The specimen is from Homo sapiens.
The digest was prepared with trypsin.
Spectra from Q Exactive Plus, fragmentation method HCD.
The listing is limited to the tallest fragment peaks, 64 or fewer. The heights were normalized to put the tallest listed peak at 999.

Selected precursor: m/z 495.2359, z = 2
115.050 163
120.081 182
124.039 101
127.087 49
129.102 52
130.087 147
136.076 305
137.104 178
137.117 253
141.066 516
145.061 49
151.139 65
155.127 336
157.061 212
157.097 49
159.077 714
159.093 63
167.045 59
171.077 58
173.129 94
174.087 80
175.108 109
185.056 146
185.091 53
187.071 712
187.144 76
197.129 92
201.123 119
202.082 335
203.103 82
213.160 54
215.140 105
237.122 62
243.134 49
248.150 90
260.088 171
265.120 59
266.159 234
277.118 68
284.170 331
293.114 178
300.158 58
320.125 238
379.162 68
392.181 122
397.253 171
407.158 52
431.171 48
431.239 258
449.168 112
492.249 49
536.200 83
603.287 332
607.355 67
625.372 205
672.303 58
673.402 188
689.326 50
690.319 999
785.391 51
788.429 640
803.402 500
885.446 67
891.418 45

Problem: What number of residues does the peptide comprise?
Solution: Its length is 9 residues.

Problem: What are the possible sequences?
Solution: GELSGDFEK(+8.01) (prob. 0.99)

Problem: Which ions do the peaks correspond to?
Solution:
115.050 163 unassigned
120.081 182 immonium F
124.039 101 unassigned
127.087 49 unassigned
129.102 52 unassigned
130.087 147 unassigned
136.076 305 unassigned
137.104 178 unassigned
137.117 253 y1-H2O
141.066 516 unassigned
145.061 49 int SG
151.139 65 unassigned
155.127 336 y1
157.061 212 unassigned
157.097 49 unassigned
159.077 714 a2
159.093 63 unassigned
167.045 59 unassigned
171.077 58 unassigned
173.129 94 int LS-CO
174.087 80 unassigned
175.108 109 unassigned
185.056 146 unassigned
185.091 53 unassigned
187.071 712 b2
187.144 76 unassigned
197.129 92 unassigned
201.123 119 int LS
202.082 335 unassigned
203.103 82 unassigned
213.160 54 unassigned
215.140 105 int EL-CO
237.122 62 unassigned
243.134 49 int EL
248.150 90 unassigned
260.088 171 int SGD
265.120 59 y4-NH3^2
266.159 234 y2-H2O
277.118 68 int FE
284.170 331 y2
293.114 178 unassigned
300.158 58 b3
320.125 238 int GDF
379.162 68 unassigned
392.181 122 unassigned
397.253 171 unassigned
407.158 52 int SGDF
431.171 48 unassigned
431.239 258 y3
449.168 112 int GDFE
492.249 49 unassigned
536.200 83 unassigned
603.287 332 y5
607.355 67 unassigned
625.372 205 unassigned
672.303 58 y6-H2O
673.402 188 unassigned
689.326 50 unassigned
690.319 999 y6
785.391 51 y7-H2O
788.429 640 unassigned
803.402 500 y7
885.446 67 unassigned
891.418 45 unassigned

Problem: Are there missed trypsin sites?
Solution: No missed sites.

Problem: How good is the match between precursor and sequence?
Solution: Error -2.1 ppm vs. calculated m/z 495.2369.

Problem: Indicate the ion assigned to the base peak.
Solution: The ion observed at m/z 690.319 is y6. It represents the last 6 residues (SGDFEK), charge 1+.

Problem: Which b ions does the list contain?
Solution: b2 and b3.